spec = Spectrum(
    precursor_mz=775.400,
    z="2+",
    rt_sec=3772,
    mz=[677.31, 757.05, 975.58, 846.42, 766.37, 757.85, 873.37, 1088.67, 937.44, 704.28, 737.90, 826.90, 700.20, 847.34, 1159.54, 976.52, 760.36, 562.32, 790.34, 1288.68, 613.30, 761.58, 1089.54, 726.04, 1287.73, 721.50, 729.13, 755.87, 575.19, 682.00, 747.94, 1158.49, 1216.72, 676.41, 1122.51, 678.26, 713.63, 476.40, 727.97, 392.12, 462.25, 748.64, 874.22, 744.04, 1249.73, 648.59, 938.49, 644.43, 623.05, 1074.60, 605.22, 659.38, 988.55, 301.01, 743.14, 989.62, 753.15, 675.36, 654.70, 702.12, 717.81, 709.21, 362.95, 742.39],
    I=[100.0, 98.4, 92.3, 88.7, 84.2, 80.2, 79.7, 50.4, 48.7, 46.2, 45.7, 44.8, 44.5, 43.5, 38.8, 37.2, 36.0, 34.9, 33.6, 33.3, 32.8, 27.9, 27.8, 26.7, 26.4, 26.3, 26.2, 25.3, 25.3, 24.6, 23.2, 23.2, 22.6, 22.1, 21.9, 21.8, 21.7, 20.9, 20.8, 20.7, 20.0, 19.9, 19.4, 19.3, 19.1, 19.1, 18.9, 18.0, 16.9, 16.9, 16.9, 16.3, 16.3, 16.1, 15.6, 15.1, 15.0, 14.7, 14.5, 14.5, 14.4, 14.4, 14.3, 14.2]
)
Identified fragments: y3+ = 301.01 | b5+ = 462.25 | b6+ = 575.19 | y13++ = 644.43 | b7+ = 704.28 | y14++ = 726.04 | parent-H2O++ = 766.37 | y8+ = 846.42 | y8+ iso1 = 847.34 | y9+ = 975.58 | y9+ iso1 = 976.52 | y10+ = 1088.67 | y10+ iso1 = 1089.54 | y11+ = 1159.54 | y12+ = 1216.72 | b12+ = 1249.73 | y13+ = 1287.73 | b13-H2O+ = 1288.68
Best match: VM[Dioxidation]AGALEGDLFIGPK
Confidence in the match: tentative
Not ruled out: VM[Dioxidation]AGALEGDIFIGPK [tentative]
These differ only by I and L, which have the same mass.

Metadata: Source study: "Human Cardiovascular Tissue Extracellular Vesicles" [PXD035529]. Conditions of this sample: organism: Homo sapiens; material: carotid artery tissue extracellular vesicles. The proteins had been digested by trypsin. The instrument in this experiment was Orbitrap Fusion Lumos; ions were fragmented by CID. Expect fragment mass errors of up to 0.5 m/z.